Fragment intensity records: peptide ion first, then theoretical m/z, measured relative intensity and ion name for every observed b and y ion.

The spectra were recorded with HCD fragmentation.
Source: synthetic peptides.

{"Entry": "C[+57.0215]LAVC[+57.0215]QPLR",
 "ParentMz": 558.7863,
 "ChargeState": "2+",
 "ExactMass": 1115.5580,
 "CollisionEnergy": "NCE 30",
 "peaks": [[956.535, 6, "y8"], [843.451, 100, "y7"], [772.413, 39, "y6"], [673.345, 43, "y5"], [513.314, 6, "y4"], [444.228, 4, "b4"], [385.256, 11, "y3"], [345.159, 36, "b3"], [274.122, 28, "b2"], [257.161, 2, "y4++"], [175.119, 6, "y1"]]}

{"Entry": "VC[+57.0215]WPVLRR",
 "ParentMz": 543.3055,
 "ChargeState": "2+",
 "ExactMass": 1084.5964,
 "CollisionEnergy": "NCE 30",
 "peaks": [[911.492, 21, "b7"], [826.505, 35, "y6"], [640.425, 71, "y5"], [493.771, 54, "y7++"], [413.756, 60, "y6++"], [320.716, 58, "y5++"], [260.106, 100, "b2"], [175.119, 73, "y1"]]}

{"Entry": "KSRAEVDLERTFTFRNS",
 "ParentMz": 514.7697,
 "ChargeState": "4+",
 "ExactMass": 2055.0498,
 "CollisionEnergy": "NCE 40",
 "peaks": [[872.426, 8, "y7"], [842.918, 8, "y14++"], [807.400, 3, "y13++"], [786.410, 3, "b7"], [771.378, 10, "y6"], [742.878, 9, "y12++"], [693.344, 36, "y11++"], [643.326, 100, "y16+++"], [635.831, 50, "y10++"], [624.310, 15, "y5"], [614.315, 26, "y15+++"], [579.289, 15, "y9++"], [572.315, 6, "b5"], [523.262, 9, "y4"], [514.767, 13, "y8++"], [393.709, 2, "b7++"], [376.194, 5, "y3"], [372.235, 2, "b3"], [336.195, 1, "b6++"], [286.661, 2, "b5++"], [220.093, 3, "y2"], [106.050, 13, "y1"]]}

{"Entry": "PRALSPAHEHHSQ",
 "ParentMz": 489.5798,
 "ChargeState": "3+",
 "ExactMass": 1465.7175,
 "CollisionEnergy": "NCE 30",
 "peaks": [[1096.565, 14, "b10"], [959.506, 20, "b9"], [845.365, 9, "y7"], [774.328, 32, "y6"], [693.404, 100, "b7"], [660.831, 49, "b12++"], [637.269, 30, "y5"], [617.315, 47, "b11++"], [548.786, 79, "b10++"], [525.314, 49, "b5"], [508.226, 25, "y4"], [480.257, 47, "b9++"], [471.712, 11, "y8++"], [438.282, 5, "b4"], [415.735, 34, "b8++"], [387.668, 60, "y6++"], [371.167, 33, "y3"], [347.206, 5, "b7++"], [311.687, 32, "b6++"], [263.161, 9, "b5++"], [254.161, 13, "b2"], [234.108, 54, "y2"], [147.076, 53, "y1"]]}

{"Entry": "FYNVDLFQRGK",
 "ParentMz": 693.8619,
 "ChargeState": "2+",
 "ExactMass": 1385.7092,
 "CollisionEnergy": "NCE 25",
 "peaks": [[1240.611, 5, "b10"], [1239.648, 3, "y10"], [1183.589, 6, "b9"], [1076.585, 71, "y9"], [962.542, 44, "y8"], [899.430, 5, "b7"], [863.473, 100, "y7"], [752.361, 10, "b6"], [748.446, 60, "y6"], [639.277, 29, "b5"], [635.362, 39, "y5"], [620.328, 43, "y10++"], [592.298, 2, "b9++"], [538.796, 81, "y9++"], [524.250, 15, "b4"], [488.294, 23, "y4"], [481.775, 3, "y8++"], [432.240, 2, "y7++"], [425.182, 61, "b3"], [360.235, 11, "y3"], [311.139, 35, "b2"], [204.134, 8, "y2"], [147.113, 2, "y1"]]}